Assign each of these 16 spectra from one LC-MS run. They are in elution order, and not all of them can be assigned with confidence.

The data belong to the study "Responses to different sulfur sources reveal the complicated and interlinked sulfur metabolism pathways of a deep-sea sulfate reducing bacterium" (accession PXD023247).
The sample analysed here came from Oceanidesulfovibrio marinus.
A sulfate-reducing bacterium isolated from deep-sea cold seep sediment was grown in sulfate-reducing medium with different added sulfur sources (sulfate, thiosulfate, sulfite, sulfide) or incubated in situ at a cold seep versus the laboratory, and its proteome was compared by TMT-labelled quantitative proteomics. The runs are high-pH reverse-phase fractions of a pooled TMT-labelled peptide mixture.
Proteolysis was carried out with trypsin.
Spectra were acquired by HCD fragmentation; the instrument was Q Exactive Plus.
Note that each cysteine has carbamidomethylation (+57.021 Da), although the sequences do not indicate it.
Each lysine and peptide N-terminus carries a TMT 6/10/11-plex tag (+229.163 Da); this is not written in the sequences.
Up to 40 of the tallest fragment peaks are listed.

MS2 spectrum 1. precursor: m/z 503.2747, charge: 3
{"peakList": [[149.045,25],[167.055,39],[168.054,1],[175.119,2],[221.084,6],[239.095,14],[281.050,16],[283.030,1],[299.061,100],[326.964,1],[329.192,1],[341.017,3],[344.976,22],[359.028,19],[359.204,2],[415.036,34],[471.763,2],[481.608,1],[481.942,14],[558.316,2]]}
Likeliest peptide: KHFEDAM[Oxidation]R
Estimated confidence: 0.90
Chemical formula: C60[13C]8H108N16[15N]2O18S
Cleavages seen: 2 of 7
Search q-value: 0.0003
Stretches of unproven order: K1-D5, A6-M7
Explained peaks:
- 175.119: y1
- 558.316: b5^2
- 329.192: y3-CH4SO
- 481.942: prec-CH4SO^3

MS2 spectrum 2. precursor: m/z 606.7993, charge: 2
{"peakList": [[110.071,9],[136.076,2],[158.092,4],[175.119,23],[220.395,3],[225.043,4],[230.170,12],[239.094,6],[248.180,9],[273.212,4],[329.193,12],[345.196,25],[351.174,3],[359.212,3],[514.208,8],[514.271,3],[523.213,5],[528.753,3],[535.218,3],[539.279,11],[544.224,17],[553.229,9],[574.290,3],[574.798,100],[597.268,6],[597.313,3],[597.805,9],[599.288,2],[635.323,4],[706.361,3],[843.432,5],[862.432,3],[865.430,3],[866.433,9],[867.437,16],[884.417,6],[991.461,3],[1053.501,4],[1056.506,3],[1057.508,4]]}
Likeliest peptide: EFEAM[Oxidation]NAR
Estimated confidence: 0.90
Chemical formula: C48[13C]4H82N13[15N]O17S
Cleavages seen: 4 of 7
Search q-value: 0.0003
Stretches of unproven order: F2-E3, M5-A7
Explained peaks:
- 175.119: y1
- 359.212: b1
- 635.323: b3
- 706.361: b4
- 158.092: y1-NH3
- 514.271: y5-CH4SO
- 574.798: prec-CH4SO^2
- 230.170: whole tag

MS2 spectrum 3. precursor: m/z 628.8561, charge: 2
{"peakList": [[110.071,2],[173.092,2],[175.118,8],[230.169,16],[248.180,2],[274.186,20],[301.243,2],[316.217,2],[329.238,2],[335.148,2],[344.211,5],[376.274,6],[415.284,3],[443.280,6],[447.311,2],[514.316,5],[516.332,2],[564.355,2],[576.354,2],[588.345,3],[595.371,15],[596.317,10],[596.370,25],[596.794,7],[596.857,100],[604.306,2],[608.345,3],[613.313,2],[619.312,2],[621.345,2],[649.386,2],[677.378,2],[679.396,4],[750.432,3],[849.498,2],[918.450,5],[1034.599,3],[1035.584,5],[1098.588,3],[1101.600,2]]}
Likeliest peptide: NVAYGM[Oxidation]K
Estimated confidence: 0.90
Chemical formula: C50[13C]8H95N11[15N]2O15S
Cleavages seen: 5 of 6
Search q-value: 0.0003
Stretches of unproven order: G5-M6
Explained peaks:
- 376.274: y1
- 344.211: b1
- 443.280: b2
- 514.316: b3
- 677.378: b4
- 516.332: y3-CH4SO
- 679.396: y4-CH4SO
- 750.432: y5-CH4SO
- 849.498: y6-CH4SO
- 316.217: a1
- 415.284: a2
- 649.386: a4
- 596.857: prec-CH4SO^2
- 230.169: whole tag

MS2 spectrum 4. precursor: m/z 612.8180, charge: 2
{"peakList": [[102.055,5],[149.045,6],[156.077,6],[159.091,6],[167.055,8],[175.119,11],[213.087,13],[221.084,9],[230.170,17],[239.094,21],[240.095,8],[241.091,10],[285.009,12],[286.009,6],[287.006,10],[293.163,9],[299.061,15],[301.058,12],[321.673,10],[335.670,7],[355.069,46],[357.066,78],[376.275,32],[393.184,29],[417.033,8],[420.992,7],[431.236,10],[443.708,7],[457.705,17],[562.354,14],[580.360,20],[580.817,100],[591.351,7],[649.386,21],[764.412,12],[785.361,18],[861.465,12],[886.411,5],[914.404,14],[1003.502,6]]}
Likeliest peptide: MATELM[Oxidation]QR
Estimated confidence: 0.30
Not ruled out: M[Oxidation]ATELMQR (prob. 0.30)
The doubt is over which residue is modified.
Explained peaks (best match):
- 175.119: y1
- 580.817: prec-CH4SO^2
- 102.055: immonium E
- 230.170: whole tag

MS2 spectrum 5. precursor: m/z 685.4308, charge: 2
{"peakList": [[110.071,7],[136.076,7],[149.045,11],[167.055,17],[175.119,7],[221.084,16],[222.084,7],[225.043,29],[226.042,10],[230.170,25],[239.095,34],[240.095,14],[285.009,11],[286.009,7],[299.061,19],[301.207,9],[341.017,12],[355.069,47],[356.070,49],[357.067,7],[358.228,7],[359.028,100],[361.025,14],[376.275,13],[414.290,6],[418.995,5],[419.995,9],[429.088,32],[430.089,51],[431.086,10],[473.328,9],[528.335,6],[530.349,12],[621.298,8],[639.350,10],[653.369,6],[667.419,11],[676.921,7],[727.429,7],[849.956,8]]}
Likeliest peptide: AINAQLGPK
Estimated confidence: 0.90
Chemical formula: C56[13C]8H110N14[15N]2O16
Cleavages seen: 7 of 8
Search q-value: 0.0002
Stretches of unproven order: A4-Q5
Explained peaks:
- 376.275: y1
- 473.328: y2
- 530.349: y3
- 301.207: b1
- 414.290: b2
- 528.335: b3
- 727.429: b5
- 676.921: prec-NH3^2
- 230.170: whole tag

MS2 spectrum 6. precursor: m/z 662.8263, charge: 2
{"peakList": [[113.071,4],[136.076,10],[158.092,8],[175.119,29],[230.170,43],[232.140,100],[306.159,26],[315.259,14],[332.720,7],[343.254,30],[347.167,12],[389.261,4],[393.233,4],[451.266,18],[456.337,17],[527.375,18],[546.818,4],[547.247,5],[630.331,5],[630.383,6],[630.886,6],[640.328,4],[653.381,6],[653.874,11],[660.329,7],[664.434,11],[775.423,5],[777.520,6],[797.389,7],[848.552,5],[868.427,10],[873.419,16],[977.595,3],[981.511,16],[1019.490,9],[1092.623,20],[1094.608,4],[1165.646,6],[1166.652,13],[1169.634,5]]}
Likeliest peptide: SLMVDEDMR
Estimated confidence: 0.90
Chemical formula: C51[13C]4H94N13[15N]O19S2
Cleavages seen: 3 of 8
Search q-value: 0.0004
Stretches of unproven order: S1-D5, E6-D7
Explained peaks:
- 175.119: y1
- 306.159: y2
- 775.423: b5
- 1019.490: b7
- 158.092: y1-NH3
- 230.170: whole tag
Probable co-eluting peptide: ILAHLAEDGR [z=2] - y2 232.140, y3 347.167, b2 456.337, b3 527.375, y5 547.247, y6 660.329, b4 664.434, b5 777.520, y7 797.389, b6 848.552, y8 868.427, b7 977.595, y9 981.511, b8 1092.623

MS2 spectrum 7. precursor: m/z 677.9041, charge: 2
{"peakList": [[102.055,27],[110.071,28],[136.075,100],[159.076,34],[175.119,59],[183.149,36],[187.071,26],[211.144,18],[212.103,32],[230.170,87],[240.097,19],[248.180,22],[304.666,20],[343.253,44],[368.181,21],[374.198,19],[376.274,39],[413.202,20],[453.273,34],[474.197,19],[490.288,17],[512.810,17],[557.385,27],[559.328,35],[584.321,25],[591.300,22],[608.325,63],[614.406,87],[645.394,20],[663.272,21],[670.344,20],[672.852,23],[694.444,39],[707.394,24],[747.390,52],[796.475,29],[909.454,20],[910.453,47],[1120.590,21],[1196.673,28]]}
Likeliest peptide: LTDSAVYK
Estimated confidence: 0.90
Chemical formula: C56[13C]8H105N11[15N]2O18
Cleavages seen: 3 of 7
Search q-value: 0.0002
Stretches of unproven order: T2-D3, S4-Y7
Explained peaks:
- 376.274: y1
- 796.475: y5
- 343.253: b1
- 559.328: b3
- 136.075: immonium Y
- 230.170: whole tag
Probable co-eluting peptide: IM[Oxidation]QEYPLSDVPQAHR [z=3] - y1 175.119, b2 490.288, y5 608.325, y6 707.394, b4 747.390, y8 909.454, b5 910.453, b7 1120.590

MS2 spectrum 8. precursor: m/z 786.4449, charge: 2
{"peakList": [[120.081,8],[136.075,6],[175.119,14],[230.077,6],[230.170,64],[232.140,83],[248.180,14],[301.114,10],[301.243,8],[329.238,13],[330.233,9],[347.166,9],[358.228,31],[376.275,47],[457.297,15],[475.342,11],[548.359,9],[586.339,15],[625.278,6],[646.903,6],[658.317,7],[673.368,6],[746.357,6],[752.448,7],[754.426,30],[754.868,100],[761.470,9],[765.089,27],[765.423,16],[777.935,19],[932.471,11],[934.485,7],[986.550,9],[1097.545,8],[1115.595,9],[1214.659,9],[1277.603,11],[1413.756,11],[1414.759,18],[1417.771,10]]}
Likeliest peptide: QVESFNYVK
Estimated confidence: 0.99
Chemical formula: C67[13C]8H116N14[15N]2O20
Cleavages seen: 8 of 8
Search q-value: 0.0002
Stretches of unproven order: none
Explained peaks:
- 376.275: y1
- 475.342: y2
- 752.448: y4
- 986.550: y6
- 1115.595: y7
- 1214.659: y8
- 358.228: b1
- 457.297: b2
- 586.339: b3
- 673.368: b4
- 934.485: b6
- 1097.545: b7
- 330.233: a1
- 777.935: prec-NH3^2
- 120.081: immonium F
- 136.075: immonium Y
- 230.170: whole tag

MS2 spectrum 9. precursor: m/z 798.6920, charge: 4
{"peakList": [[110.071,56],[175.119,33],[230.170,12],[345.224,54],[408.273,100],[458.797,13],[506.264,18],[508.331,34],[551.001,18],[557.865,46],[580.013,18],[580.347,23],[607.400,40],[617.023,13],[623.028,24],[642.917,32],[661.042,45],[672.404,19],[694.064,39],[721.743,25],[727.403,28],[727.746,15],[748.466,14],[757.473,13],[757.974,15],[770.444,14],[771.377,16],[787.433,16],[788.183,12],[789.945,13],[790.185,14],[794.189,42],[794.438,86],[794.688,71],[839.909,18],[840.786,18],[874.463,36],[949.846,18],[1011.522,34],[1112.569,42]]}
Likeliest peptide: KIDTVVVATQHSENVTHSDLVDAVR
Estimated confidence: 0.99
Chemical formula: C132[13C]8H233N37[15N]2O45
Cleavages seen: 18 of 24
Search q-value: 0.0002
Stretches of unproven order: K1-D3, T9-Q10, L20-D22, A23-V24
Explained peaks:
- 175.119: y1
- 345.224: y3
- 672.404: y6
- 787.433: y7
- 874.463: y8
- 1011.522: y9
- 506.264: y9^2
- 1112.569: y10
- 771.377: y14^2
- 839.909: y15^2
- 408.273: b3^2
- 458.797: b4^2
- 508.331: b5^2
- 557.865: b6^2
- 607.400: b7^2
- 642.917: b8^2
- 757.473: b10^2
- 551.001: b11^3
- 580.013: b12^3
- 623.028: b13^3
- 661.042: b14^3
- 694.064: b15^3
- 727.746: b16^3
- 840.786: b19^3
- 949.846: b22^3
- 748.466: b10-H2O^2
- 794.189: prec-H2O^4
- 794.438: prec-NH3^4
- 110.071: immonium H
- 230.170: whole tag
- 580.347: b12^3 13C
- 757.974: b10^2 13C
- 794.688: prec-NH3^4 13C

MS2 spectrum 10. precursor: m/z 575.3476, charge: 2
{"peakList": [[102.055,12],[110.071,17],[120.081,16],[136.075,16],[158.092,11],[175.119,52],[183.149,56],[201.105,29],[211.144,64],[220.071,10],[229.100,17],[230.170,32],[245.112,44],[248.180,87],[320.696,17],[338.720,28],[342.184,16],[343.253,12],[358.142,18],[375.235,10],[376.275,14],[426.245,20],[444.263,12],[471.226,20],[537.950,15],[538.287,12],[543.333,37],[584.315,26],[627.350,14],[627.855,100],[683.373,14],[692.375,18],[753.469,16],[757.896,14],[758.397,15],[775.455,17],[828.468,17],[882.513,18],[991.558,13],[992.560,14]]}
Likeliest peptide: LVGFEISR
Estimated confidence: 0.90
Chemical formula: C50[13C]4H89N12[15N]O14
Cleavages seen: 3 of 7
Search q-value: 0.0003
Stretches of unproven order: V2-E5, I6-S7
Explained peaks:
- 175.119: y1
- 375.235: y3
- 343.253: b1
- 775.455: b5
- 158.092: y1-NH3
- 102.055: immonium E
- 120.081: immonium F
- 230.170: whole tag

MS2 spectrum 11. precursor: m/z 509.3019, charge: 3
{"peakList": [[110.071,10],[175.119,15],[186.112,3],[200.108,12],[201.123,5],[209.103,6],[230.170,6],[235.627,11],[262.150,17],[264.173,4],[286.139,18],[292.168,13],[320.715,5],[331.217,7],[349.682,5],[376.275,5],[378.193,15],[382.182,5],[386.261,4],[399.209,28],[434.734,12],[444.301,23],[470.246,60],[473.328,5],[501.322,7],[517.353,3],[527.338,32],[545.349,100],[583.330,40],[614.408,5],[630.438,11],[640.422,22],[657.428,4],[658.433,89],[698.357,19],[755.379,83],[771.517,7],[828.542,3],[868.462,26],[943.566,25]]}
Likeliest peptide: TLTILGDIAHSR
Estimated confidence: 0.99
Chemical formula: C64[13C]4H117N18[15N]O20
Cleavages seen: 11 of 11
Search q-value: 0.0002
Stretches of unproven order: none
Explained peaks:
- 175.119: y1
- 262.150: y2
- 399.209: y3
- 200.108: y3^2
- 470.246: y4
- 235.627: y4^2
- 583.330: y5
- 292.168: y5^2
- 698.357: y6
- 349.682: y6^2
- 755.379: y7
- 378.193: y7^2
- 868.462: y8
- 434.734: y8^2
- 331.217: b1
- 444.301: b2
- 545.349: b3
- 658.433: b4
- 771.517: b5
- 828.542: b6
- 943.566: b7
- 382.182: y3-NH3
- 527.338: b3-H2O
- 640.422: b4-H2O
- 517.353: a3
- 630.438: a4
- 209.103: internal AH
- 286.139: internal LGD
- 110.071: immonium H
- 230.170: whole tag

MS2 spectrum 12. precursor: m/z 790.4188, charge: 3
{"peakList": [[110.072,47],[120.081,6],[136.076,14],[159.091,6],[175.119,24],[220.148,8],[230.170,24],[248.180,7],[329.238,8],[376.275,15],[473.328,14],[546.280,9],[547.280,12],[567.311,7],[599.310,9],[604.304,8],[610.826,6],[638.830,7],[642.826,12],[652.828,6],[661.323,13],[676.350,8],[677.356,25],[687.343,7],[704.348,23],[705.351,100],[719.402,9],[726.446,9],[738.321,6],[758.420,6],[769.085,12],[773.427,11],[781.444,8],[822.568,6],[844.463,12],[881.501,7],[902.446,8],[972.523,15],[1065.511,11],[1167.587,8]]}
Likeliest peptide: DLIQM[Oxidation]VHDSIQAGGAGLSVGR
Estimated confidence: 0.90
Chemical formula: C97[13C]4H170N29[15N]O33S
Cleavages seen: 6 of 20
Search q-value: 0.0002
Stretches of unproven order: D1-D8, G13-G20
Explained peaks:
- 175.119: y1
- 773.427: y9
- 844.463: y10
- 972.523: y11
- 599.310: b8^2
- 642.826: b9^2
- 704.348: y15-NH3^2
- 769.085: prec-CH4SO^3
- 110.072: immonium H
- 230.170: whole tag

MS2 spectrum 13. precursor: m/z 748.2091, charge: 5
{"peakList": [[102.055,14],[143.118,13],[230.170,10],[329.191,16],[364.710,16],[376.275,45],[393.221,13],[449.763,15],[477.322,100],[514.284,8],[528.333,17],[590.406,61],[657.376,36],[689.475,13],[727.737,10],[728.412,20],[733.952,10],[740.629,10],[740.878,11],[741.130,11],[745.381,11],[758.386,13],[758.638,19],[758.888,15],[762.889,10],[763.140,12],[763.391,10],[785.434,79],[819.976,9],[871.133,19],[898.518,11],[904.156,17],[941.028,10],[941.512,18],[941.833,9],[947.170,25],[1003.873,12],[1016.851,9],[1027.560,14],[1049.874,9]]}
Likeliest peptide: LANEAGIEVIEHDHVNQGDKDFSAVLTK
Estimated confidence: 0.99
Chemical formula: C156[13C]12H269N40[15N]3O52
Cleavages seen: 14 of 27
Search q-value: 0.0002
Stretches of unproven order: L1-N3, I10-V15, N16-Q17, G18-D19, K20-A24
Explained peaks:
- 376.275: y1
- 477.322: y2
- 590.406: y3
- 689.475: y4
- 733.952: y9^2
- 819.976: y11^2
- 941.028: y13^2
- 871.133: y19^3
- 904.156: y20^3
- 947.170: y21^3
- 1003.873: y23^3
- 528.333: b3
- 657.376: b4
- 728.412: b5
- 785.434: b6
- 898.518: b7
- 1027.560: b8
- 1016.851: b24^3
- 1049.874: b25^3
- 102.055: immonium E
- 230.170: whole tag

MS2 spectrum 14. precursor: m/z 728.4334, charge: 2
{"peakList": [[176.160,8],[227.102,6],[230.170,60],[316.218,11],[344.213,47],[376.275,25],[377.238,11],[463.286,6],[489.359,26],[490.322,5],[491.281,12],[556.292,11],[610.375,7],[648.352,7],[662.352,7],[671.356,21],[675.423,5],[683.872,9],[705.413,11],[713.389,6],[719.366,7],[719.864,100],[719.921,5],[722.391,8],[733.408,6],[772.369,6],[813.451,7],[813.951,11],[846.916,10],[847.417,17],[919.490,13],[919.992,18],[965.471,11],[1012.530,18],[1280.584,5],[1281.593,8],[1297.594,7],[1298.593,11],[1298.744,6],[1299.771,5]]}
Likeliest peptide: FLNELSFK
Estimated confidence: 0.90
Chemical formula: C64[13C]8H112N12[15N]2O17
Cleavages seen: 5 of 7
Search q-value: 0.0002
Stretches of unproven order: N3-E4, S6-F7
Explained peaks:
- 376.275: y1
- 610.375: y3
- 377.238: b1
- 490.322: b2
- 733.408: b4
- 705.413: a4
- 719.921: prec-NH3^2
- 230.170: whole tag

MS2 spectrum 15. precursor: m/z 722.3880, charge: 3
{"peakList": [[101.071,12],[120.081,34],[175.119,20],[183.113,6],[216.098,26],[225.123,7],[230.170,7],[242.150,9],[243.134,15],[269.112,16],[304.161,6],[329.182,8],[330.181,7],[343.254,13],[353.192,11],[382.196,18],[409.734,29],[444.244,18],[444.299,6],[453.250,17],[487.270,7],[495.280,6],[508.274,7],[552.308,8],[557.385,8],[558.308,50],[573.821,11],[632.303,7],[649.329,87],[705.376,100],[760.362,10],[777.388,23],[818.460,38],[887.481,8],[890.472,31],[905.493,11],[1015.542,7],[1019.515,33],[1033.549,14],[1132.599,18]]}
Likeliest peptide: GEAAFLSQLELQPTFER
Estimated confidence: 0.99
Chemical formula: C95[13C]4H154N23[15N]O30
Cleavages seen: 12 of 16
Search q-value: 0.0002
Stretches of unproven order: G1-A3, P13-F15
Explained peaks:
- 175.119: y1
- 304.161: y2
- 649.329: y5
- 777.388: y6
- 890.472: y7
- 1019.515: y8
- 1132.599: y9
- 487.270: b3
- 558.308: b4
- 705.376: b5
- 818.460: b6
- 905.493: b7
- 1033.549: b8
- 632.303: y5-NH3
- 760.362: y6-NH3
- 887.481: b7-H2O
- 1015.542: b8-H2O
- 216.098: internal SQ
- 225.123: internal LE-H2O
- 242.150: internal QL
- 243.134: internal LE
- 329.182: internal LSQ
- 101.071: immonium Q
- 120.081: immonium F
- 230.170: whole tag

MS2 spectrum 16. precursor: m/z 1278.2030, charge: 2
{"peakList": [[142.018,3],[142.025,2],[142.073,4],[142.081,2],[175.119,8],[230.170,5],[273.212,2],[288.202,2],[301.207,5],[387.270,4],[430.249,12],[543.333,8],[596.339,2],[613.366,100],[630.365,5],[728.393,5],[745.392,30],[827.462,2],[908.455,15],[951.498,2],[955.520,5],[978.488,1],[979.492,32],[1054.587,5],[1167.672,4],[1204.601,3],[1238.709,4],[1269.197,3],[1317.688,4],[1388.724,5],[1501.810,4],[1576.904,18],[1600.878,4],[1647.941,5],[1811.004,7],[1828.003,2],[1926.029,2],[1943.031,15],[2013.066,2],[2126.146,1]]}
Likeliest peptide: AELSDYAPQLAIVQVDPEVIR
Estimated confidence: 0.99
Chemical formula: C112[13C]4H188N27[15N]O36
Cleavages seen: 18 of 20
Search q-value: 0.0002
Stretches of unproven order: P8-Q9, P17-E18
Explained peaks:
- 175.119: y1
- 288.202: y2
- 387.270: y3
- 613.366: y5
- 728.393: y6
- 827.462: y7
- 955.520: y8
- 1054.587: y9
- 1167.672: y10
- 1238.709: y11
- 1576.904: y14
- 1647.941: y15
- 1811.004: y16
- 1926.029: y17
- 2013.066: y18
- 2126.146: y19
- 301.207: b1
- 430.249: b2
- 543.333: b3
- 630.365: b4
- 745.392: b5
- 908.455: b6
- 979.492: b7
- 1204.601: b9
- 1317.688: b10
- 1388.724: b11
- 1501.810: b12
- 1600.878: b13
- 1828.003: b15
- 1943.031: b16
- 596.339: y5-NH3
- 273.212: a1
- 951.498: a7
- 1269.197: prec-H2O^2
- 230.170: whole tag